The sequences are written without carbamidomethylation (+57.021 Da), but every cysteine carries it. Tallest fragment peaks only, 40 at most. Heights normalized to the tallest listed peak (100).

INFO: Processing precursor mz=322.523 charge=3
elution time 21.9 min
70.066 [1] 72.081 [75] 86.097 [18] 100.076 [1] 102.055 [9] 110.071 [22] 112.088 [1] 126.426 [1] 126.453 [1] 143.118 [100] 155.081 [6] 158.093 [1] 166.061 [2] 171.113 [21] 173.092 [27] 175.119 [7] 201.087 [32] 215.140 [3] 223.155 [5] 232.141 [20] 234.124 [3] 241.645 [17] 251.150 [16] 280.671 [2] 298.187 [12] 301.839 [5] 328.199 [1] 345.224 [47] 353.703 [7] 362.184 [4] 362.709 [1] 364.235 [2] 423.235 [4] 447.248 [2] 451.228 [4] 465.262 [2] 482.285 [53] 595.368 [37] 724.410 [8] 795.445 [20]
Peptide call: AVAELHLGR - 99%
Theoretical neutral mass: 964.5454 Da; Bonds covered: 7 of 8; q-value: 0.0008; Source protein: Coatomer subunit epsilon (SMACR_02690, A0A8S9A5W7); Residues: 212-220; Protein's organism: Sordaria macrospora; Observed mass: 964.547 Da; Residues the ladder does not order: A1-V2
Identified fragments: imm(V) at 72.081; imm(L/I) at 86.097; imm(E) at 102.055; imm(H) at 110.071; imm(R-NH3) at 112.088; a2 at 143.118; y1-NH3 at 158.093; b2 at 171.113; int(AE-CO) at 173.092; y1 at 175.119; int(AE) at 201.087; int(LH-CO) at 223.155; y2 at 232.141; y4++ at 241.645; int(LH) at 251.150; y5++ at 298.187; y3-NH3 at 328.199; y3 at 345.224; y6-H2O++ at 353.703; y6++ at 362.709; int(LHL) at 364.235; int(AELH) at 451.228; y4-NH3 at 465.262; y4 at 482.285; y5 at 595.368; y6 at 724.410; y7 at 795.445

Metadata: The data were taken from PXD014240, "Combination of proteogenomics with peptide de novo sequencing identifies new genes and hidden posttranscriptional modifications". Species sampled: Sordaria macrospora. Sample conditions: strain: R19027 (wild type); genotype: wild type; genome: PRJNA391581; material: mycelium; time: 7 days; medium: BMM liquid medium; method: trypsin digestion, pH 8. Proteolysis: trypsin.